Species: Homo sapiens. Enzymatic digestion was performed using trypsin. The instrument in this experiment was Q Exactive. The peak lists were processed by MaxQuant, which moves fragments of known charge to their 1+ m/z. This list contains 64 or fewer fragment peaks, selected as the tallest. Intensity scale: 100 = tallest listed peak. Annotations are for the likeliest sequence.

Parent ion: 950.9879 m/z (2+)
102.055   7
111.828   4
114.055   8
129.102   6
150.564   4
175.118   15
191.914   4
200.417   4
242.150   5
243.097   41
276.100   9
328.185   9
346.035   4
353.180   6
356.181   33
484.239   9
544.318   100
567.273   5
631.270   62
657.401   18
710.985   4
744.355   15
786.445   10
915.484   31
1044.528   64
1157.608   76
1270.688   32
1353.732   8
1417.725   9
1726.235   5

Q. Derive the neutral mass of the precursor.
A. 1899.961 Da, obtained as 2 × (m/z − 1.00728).

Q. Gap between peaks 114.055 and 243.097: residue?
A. Difference 129.042, in line with glutamate (E) (residue mass 129.043).

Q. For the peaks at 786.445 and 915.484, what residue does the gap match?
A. Measured gap 129.039 versus residue mass 129.043: a match to glutamate (E).

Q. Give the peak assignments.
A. 175.118 is y1 +R, 544.318 is y5, 657.401 is y6 +I, 786.445 is y7 +E, 915.484 is y8 +E, 1044.528 is y9 +E, 1157.608 is y10 +L, 1270.688 is y11 +L, 1417.725 is y12 +M[Oxidation], 114.055 is b1 +[Acetyl]-A, 243.097 is b2 +E, 356.181 is b3 +L, 484.239 is b4 +Q, 631.270 is b5 +M[Oxidation], 744.355 is b6 +L, 1353.732 is y12-CH4SO, 567.273 is b5-CH4SO, 328.185 is a3, 242.150 is internal LQ, 276.100 is internal QM[Oxidation], 102.055 is immonium E

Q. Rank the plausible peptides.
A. [Acetyl]-AELQM[Oxidation]LLEEEIPSGKR [99%]

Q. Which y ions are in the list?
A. y1, y5, y6, y7, y8, y9, y10, y11 and y12.

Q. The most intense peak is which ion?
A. The ion y5 accounts for m/z 544.318: the last 5 residues (PSGKR), charge 1+.